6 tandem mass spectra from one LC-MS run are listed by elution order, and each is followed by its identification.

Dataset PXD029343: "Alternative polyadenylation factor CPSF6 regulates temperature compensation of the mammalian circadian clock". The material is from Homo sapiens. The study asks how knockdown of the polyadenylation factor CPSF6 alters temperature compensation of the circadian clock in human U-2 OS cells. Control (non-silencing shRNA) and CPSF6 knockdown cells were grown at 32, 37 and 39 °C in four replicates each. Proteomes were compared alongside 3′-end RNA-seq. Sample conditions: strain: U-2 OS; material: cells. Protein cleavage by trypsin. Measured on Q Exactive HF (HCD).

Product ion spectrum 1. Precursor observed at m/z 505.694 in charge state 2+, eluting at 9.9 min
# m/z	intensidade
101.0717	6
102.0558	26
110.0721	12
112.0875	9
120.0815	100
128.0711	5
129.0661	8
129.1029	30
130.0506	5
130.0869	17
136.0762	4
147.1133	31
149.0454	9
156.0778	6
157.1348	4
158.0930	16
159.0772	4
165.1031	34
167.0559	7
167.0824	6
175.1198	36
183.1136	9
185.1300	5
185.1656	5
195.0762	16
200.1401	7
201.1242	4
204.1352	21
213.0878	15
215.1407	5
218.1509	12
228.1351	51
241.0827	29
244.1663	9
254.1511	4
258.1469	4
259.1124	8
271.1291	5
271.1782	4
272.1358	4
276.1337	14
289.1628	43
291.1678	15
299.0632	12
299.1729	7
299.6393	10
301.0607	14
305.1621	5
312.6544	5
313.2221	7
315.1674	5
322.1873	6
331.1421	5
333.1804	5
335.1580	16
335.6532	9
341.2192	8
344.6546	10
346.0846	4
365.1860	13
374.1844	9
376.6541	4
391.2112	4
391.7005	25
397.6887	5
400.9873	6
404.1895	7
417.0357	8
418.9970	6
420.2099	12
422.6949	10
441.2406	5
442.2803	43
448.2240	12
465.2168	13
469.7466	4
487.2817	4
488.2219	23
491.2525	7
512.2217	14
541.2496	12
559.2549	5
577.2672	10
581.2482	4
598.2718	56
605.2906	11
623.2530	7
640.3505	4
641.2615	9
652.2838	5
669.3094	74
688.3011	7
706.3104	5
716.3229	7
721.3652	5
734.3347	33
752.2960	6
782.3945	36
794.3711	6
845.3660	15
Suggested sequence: (pyro)-QEEEM(ox)M(ox)AK (probable)
Matched intensity: 19%
Bonds covered: 6 of 7
Taxon: Homo sapiens
Precursor neutral mass: 1009.373 Da
Fragment ions:
y1+ +K 147.1133
y2+ +A 218.1509
y3+ +M(ox) 365.1860
y4+ +M(ox) 512.2217
y5+ +E 641.2615
b2+ +(pyro)-QE 241.0827
y1-H2O+ 129.1029
y1-NH3+ 130.0869
y2-H2O+ 200.1401
y2-NH3+ 201.1242
y4-CH4SO+ 448.2240
y5-CH4SO+ 577.2672
y5-H2O+ 623.2530
y6-CH4SO+ 706.3104
y6-H2O+ 752.2960
y6-H2O++ 376.6541
a2+ 213.0878
imm Q 101.0717
imm E 102.0558

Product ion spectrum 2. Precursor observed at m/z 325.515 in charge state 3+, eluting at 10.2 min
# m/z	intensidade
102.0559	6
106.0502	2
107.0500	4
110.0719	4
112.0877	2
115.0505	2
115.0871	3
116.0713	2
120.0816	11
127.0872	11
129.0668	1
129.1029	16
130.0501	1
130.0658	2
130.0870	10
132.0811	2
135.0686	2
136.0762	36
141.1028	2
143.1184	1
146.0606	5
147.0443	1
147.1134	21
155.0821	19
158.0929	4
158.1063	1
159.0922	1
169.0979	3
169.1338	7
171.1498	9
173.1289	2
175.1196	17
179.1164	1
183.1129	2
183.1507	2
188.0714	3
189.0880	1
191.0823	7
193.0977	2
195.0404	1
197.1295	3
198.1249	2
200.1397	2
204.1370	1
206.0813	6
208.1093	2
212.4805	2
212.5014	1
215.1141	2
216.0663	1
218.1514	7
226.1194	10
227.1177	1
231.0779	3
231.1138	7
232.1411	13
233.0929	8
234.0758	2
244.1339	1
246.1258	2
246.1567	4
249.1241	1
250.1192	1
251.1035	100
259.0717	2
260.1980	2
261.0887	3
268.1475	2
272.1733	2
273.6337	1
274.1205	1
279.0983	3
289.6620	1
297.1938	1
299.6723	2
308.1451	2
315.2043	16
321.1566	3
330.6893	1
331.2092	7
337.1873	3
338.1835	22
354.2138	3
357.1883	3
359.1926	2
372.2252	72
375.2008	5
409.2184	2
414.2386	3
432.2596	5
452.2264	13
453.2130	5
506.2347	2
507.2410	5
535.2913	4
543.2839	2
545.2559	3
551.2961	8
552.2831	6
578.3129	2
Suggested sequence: KVDAETVGR (probable)
Matched intensity: 12%
Bonds covered: 5 of 8
Taxon: Homo sapiens
Precursor neutral mass: 973.523 Da
Fragment ions:
y1+ +R 175.1196
y2+ +G 232.1411
y3+ +V 331.2092
y4+ +T 432.2596
b4+ 414.2386
b5+ +E 543.2839
y1-NH3+ 158.0929
y2-NH3+ 215.1141
a3+ 315.2043
imm E 102.0559
imm R-NH3 112.0877

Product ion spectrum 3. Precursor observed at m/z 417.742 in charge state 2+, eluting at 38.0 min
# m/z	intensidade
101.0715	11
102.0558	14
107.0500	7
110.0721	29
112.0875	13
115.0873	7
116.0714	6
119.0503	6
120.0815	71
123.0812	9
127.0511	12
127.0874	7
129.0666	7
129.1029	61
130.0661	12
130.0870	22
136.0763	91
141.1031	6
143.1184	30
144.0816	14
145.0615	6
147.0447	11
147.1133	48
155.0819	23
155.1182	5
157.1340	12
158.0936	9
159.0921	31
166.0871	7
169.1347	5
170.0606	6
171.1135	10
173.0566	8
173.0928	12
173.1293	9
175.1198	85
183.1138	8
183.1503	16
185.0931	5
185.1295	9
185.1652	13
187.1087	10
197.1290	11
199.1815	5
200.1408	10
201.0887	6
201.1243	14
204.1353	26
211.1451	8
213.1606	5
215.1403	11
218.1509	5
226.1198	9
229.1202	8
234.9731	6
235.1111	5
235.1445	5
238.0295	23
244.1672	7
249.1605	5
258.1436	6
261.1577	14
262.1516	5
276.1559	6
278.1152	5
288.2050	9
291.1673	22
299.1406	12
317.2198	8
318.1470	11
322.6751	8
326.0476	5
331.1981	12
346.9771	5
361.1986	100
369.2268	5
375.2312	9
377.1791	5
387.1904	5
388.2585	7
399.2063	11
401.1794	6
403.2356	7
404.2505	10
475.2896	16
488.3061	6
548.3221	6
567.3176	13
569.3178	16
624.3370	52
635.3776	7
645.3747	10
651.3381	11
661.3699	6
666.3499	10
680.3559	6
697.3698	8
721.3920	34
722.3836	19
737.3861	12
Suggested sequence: LPGYLSGK (secure)
Matched intensity: 36%
Bonds covered: 7 of 7
Taxon: Homo sapiens
Precursor neutral mass: 833.469 Da
Fragment ions:
y1+ +K 147.1133
y2+ +G 204.1353
y3+ +S 291.1673
y4+ +L 404.2505
y5+ +Y 567.3176
y6+ +G 624.3370
y7+ +P 721.3920
y7++ 361.1986
b2+ +LP 211.1451
y1-H2O+ 129.1029
y1-NH3+ 130.0870
y2-NH3+ 187.1087
a2+ 183.1503
internal-LSG 258.1436
internal-PGY 318.1470
imm Y 136.0763

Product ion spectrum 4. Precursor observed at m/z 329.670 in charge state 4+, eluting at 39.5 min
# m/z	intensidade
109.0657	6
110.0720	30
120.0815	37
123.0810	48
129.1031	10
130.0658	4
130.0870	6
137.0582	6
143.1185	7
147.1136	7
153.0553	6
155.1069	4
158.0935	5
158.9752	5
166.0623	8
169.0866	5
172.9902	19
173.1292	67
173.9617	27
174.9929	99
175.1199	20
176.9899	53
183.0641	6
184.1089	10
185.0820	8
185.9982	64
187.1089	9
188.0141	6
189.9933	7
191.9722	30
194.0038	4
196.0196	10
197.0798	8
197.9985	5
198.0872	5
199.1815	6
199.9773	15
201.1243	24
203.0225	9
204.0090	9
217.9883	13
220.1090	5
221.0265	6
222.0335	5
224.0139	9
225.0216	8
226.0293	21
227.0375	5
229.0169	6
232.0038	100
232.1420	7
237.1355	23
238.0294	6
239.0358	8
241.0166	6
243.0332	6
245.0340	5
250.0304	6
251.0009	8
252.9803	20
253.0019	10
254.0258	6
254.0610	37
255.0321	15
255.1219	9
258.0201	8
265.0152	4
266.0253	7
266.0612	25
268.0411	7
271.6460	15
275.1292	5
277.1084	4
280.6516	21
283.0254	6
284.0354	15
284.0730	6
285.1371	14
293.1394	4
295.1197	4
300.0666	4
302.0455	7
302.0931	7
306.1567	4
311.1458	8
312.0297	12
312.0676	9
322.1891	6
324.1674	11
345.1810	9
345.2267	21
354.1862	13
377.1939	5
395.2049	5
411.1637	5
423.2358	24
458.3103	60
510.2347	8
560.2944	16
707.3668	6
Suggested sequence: VHSADVFHTFR (secure)
Matched intensity: 18%
Bonds covered: 9 of 10
Taxon: Homo sapiens
Precursor neutral mass: 1314.651 Da
Fragment ions:
y1+ +R 175.1199
y2+ +F 322.1891
y3+ +T 423.2358
y4+ +H 560.2944
y4++ 280.6516
y5+ +F 707.3668
y5++ 354.1862
b2+ +VH 237.1355
b3+ +S 324.1674
b4+ +A 395.2049
b5+ +D 510.2347
y1-NH3+ 158.0935
y4-H2O++ 271.6460
y5-H2O++ 345.1810
b3-H2O+ 306.1567
b4-H2O+ 377.1939
imm H 110.0720
imm F 120.0815

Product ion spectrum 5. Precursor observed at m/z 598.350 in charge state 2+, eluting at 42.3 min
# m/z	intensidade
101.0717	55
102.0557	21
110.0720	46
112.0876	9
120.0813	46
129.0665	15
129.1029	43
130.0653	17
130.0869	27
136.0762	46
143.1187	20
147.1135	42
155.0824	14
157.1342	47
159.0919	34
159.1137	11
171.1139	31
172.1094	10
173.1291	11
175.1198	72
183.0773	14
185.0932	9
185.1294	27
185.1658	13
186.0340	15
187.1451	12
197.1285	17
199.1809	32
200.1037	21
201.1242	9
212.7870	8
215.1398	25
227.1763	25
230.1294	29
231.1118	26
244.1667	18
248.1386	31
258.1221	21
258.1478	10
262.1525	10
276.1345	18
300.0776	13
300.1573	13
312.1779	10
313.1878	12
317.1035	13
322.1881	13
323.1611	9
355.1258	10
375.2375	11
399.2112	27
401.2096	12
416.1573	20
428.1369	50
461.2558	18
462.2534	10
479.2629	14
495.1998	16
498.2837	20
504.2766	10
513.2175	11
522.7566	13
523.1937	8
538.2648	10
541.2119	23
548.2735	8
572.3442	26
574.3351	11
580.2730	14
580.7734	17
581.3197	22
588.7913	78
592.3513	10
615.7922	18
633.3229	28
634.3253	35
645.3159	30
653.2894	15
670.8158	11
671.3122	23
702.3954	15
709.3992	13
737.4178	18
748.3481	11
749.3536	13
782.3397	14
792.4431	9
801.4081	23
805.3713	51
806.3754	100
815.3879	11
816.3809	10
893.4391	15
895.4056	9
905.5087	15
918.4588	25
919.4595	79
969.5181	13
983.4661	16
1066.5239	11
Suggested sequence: LLLM(ox)HPNLTK (probable)
Matched intensity: 13%
Bonds covered: 4 of 9
Taxon: Homo sapiens
Precursor neutral mass: 1194.685 Da
Fragment ions:
y1+ +K 147.1135
y5+ 572.3442
y6+ +H 709.3992
y8+ +LM(ox) 969.5181
b2+ +LL 227.1763
y1-H2O+ 129.1029
y1-NH3+ 130.0869
y7-CH4SO+ 792.4431
a2+ 199.1809
imm H 110.0720

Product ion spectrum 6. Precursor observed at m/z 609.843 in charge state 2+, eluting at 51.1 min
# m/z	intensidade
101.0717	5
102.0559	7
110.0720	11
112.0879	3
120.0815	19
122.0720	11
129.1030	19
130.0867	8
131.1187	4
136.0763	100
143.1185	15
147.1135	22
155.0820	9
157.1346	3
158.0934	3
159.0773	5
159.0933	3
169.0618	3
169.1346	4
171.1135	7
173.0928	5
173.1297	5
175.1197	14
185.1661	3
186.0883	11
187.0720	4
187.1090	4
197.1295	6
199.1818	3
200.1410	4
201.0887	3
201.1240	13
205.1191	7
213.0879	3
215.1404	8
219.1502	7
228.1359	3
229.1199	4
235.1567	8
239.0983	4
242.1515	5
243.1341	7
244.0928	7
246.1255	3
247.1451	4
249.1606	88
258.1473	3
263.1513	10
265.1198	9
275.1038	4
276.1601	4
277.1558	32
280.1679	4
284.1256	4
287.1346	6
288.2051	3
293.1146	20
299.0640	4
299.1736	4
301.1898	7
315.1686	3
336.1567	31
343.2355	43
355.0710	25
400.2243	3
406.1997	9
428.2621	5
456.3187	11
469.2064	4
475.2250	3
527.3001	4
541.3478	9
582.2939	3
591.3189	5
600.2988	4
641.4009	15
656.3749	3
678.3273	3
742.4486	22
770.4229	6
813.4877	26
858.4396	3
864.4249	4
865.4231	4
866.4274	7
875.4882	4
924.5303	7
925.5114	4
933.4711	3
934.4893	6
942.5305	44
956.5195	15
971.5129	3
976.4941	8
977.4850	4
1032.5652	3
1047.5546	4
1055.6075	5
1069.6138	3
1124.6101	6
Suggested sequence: YLEATGQLPVK (secure)
Matched intensity: 55%
Bonds covered: 8 of 10
Taxon: Homo sapiens
Precursor neutral mass: 1217.671 Da
Fragment ions:
y1+ +K 147.1135
y3+ +PV 343.2355
y4+ +L 456.3187
y6+ +GQ 641.4009
y7+ +T 742.4486
y8+ +A 813.4877
y9+ +E 942.5305
y10+ +L 1055.6075
b2+ +YL 277.1558
b3+ +E 406.1997
y1-H2O+ 129.1030
y1-NH3+ 130.0867
y9-NH3+ 925.5114
b8-H2O+ 858.4396
a2+ 249.1606
internal-AT-H2O 155.0820
internal-GQ-CO 158.0934
internal-TG 159.0773
internal-PV-CO 169.1346
internal-AT 173.0928
internal-GQ 186.0883
internal-PV 197.1295
internal-EA 201.0887
internal-LE-CO 215.1404
internal-QL 242.1515
internal-LE 243.1341
internal-TGQ 287.1346
internal-GQL 299.1736
imm Q 101.0717
imm E 102.0559
imm Y 136.0763